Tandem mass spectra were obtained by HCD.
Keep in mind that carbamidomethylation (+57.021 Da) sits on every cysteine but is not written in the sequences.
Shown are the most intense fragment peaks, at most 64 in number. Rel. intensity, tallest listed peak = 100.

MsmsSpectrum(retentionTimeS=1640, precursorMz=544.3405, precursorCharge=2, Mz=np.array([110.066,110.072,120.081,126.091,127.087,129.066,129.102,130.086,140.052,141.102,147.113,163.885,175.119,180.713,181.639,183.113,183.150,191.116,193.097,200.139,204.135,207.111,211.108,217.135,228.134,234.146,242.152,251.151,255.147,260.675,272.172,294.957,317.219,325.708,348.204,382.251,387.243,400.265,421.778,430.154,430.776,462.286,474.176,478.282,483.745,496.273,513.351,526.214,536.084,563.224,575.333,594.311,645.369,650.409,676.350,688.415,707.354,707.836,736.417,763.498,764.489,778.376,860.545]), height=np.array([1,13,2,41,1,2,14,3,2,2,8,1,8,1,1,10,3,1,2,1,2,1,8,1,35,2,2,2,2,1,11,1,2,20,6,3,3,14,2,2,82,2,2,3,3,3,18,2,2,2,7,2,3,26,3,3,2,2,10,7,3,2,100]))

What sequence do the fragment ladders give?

Precursor neutral mass is 1086.666 Da (m/z 544.3405, charge state 2+).

For the y series, read from the C-terminus and start from water plus a proton (19.018):
y1 175.119: +156.101 = R
y2 272.172: +97.053 = P
y3 400.265: +128.093 = K
y4 513.351: +113.086 = L/I
y5 650.409: +137.058 = H
y6 763.498: +113.089 = L/I
y7 860.545: +97.047 = P
Last y ion to MH+: 227.13 = possibly A + R, or L/I + N, or Q + V (order not shown)

b-ion series, N-terminus onward, starting at 1.007 (a proton):
b2 228.134: +227.127 = possibly A + R, or L/I + N, or Q + V (order not shown)
b ion 575.333: +347.199 = residues left unassigned
b ion 688.415: +113.082 = L/I
Between the last b ion and the whole peptide (MH+ - H2O): 381.25 = residues left unassigned

These singly charged ions give only part of the sequence: <gap 227.127>PLHLKPR. Mass does not tell L from I, so L stands for either.

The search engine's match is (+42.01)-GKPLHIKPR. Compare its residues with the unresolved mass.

(+42.01)-GK weighs 227.127, for the gap of 227.127.
Total: 1086.666 Da calculated, 1086.666 Da from the precursor.

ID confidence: 0.99
Peaks accounted for:
| m/z | ion |
|---|---|
| 175.119 | y1 |
| 272.172 | y2 |
| 400.265 | y3 |
| 513.351 | y4 |
| 650.409 | y5 |
| 325.708 | y5^2 |
| 763.498 | y6 |
| 382.251 | y6^2 |
| 860.545 | y7 |
| 430.776 | y7^2 |
| 228.134 | b2 |
| 575.333 | b5 |
| 688.415 | b6 |
| 255.147 | y2-NH3 |
| 211.108 | b2-NH3 |
| 200.139 | a2 |
| 251.151 | LH internal |
| 348.204 | PLH internal |
| 110.072 | imm H |